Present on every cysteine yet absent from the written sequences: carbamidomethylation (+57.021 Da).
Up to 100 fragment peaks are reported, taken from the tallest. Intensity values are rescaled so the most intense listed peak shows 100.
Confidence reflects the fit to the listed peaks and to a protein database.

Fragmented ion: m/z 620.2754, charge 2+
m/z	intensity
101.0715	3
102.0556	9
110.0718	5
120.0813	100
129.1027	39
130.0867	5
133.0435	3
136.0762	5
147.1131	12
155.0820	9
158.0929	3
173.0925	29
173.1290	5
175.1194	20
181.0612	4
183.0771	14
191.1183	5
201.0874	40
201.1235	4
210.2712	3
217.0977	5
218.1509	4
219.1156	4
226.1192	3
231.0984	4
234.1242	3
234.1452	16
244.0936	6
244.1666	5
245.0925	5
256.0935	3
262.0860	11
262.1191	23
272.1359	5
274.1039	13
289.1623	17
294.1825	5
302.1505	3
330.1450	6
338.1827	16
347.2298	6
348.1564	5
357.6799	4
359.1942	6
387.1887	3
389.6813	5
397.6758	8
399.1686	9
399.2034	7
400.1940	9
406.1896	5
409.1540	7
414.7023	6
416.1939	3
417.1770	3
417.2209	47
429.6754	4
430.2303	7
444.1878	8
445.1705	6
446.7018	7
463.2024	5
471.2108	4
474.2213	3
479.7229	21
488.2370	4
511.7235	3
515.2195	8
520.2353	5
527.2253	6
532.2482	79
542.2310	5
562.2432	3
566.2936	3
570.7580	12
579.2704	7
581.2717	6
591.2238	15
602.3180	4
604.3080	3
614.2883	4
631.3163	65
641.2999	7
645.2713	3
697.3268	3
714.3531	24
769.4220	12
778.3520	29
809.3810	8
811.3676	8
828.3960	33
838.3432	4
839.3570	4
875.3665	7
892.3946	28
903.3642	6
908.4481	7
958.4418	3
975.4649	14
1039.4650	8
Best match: EAFNM(ox)VDQNR, firm, 99%
PTMs: oxidation on M5 | Elemental formula: C50H78N16O19S | Mass error: +1.0 ppm | Bonds covered: 8 of 9 | Order taken from the database: E1-A2
Fragment ions: 101.0715 is Q immonium | 102.0556 is a(1) | 120.0813 is F immonium | 158.0929 is y(1)-NH3 | 173.0925 is a(2) | 175.1194 is y(1) | 183.0771 is b(2)-H2O | 201.0874 is b(2) | 234.1242 is int FN-CO | 244.0936 is int DQ | 262.0860 is int NM(ox) | 262.1191 is int FN | 272.1359 is y(2)-NH3 | 289.1623 is y(2) | 330.1450 is b(3)-H2O | 348.1564 is b(3) | 357.6799 is y(6)-CH4SO²⁺ | 389.6813 is y(6)²⁺ | 400.1940 is y(3)-NH3 | 409.1540 is int FNM(ox) | 414.7023 is y(7)-CH4SO²⁺ | 417.2209 is y(3) | 444.1878 is b(4)-H2O | 445.1705 is b(4)-NH3 | 446.7018 is y(7)²⁺ | 488.2370 is y(8)-CH4SO²⁺ | 511.7235 is y(8)-NH3²⁺ | 515.2195 is y(4)-NH3 | 520.2353 is y(8)²⁺ | 532.2482 is y(4) | 591.2238 is b(5)-H2O | 614.2883 is y(5)-NH3 | 631.3163 is y(5) | 714.3531 is y(6)-CH4SO | 778.3520 is y(6) | 828.3960 is y(7)-CH4SO | 875.3665 is y(7)-NH3 | 892.3946 is y(7) | 975.4649 is y(8)-CH4SO | 1039.4650 is y(8)

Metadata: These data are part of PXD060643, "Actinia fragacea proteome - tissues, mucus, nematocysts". The sample comes from Actinia fragacea. Conditions of this sample: extract: SDT buffer protein extract, trypsin digest. Proteins were cut into peptides with trypsin. Fragment spectra were generated by HCD and measured on Q Exactive HF.